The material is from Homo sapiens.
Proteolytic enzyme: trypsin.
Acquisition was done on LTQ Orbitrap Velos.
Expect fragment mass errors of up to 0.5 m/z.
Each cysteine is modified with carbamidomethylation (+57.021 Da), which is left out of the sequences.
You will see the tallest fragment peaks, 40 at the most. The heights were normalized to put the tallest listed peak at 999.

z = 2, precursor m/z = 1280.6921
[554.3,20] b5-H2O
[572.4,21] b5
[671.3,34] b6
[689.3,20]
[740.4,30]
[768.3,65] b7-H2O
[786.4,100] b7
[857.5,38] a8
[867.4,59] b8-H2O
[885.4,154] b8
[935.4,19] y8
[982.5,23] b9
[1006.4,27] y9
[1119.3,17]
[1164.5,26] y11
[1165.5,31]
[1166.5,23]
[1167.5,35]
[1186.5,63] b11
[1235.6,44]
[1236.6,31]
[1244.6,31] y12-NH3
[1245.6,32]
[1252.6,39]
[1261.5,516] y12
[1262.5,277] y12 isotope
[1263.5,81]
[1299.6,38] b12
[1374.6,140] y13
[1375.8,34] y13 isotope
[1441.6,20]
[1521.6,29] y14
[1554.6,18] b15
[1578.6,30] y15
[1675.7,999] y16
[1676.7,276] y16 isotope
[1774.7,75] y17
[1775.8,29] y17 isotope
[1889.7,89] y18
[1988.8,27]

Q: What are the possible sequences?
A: PLITFVDVPGFLPGTAQEYGGIIR
Confidence: 0.99